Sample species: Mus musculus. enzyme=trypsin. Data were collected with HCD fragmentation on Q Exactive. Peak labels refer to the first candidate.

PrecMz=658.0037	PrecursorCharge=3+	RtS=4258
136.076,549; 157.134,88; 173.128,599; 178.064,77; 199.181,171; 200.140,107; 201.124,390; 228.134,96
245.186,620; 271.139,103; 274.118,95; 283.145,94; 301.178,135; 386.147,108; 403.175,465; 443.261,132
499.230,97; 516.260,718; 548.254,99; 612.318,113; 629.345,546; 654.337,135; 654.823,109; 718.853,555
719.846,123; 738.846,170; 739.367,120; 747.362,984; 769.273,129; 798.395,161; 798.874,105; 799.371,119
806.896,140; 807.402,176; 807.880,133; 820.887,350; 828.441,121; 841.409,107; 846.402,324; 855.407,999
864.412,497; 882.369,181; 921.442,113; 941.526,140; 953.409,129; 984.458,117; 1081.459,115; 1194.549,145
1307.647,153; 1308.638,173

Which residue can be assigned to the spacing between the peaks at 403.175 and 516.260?
A gap of 113.085 fits leucine or isoleucine (L/I), residue mass 113.084.

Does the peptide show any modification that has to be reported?
Yes, carbamidomethylation on C1 and a diglycine remnant of ubiquitin on K2.

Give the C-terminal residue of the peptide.
Leucine or isoleucine [L/I].

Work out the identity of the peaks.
{"y2 +LI": 245.186, "b2 +C(+57.02)K(+114.04)": 403.175, "b3 +L": 516.260, "b4 +I": 629.345, "b6 +QA": 828.441, "b7 +I": 941.526, "b10 +DHN": 1307.647, "b10(2+)": 654.337, "b11(2+) +E": 718.853, "b12(2+) +G": 747.362, "b13(2+) +F": 820.887, "b14(2+) +S": 864.412, "b2-NH3": 386.147, "b3-NH3": 499.230, "b4-NH3": 612.318, "b12-NH3(2+)": 738.846, "b14-H2O(2+)": 855.407, "SL-CO internal": 173.128, "SL internal": 201.124}

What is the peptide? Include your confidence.
C(+57.02)K(+114.04)LIQAIDHNEGFSLI [secure, 99%]

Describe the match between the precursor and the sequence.
The theoretical m/z is 658.0034, which gives an error of +0.4 ppm.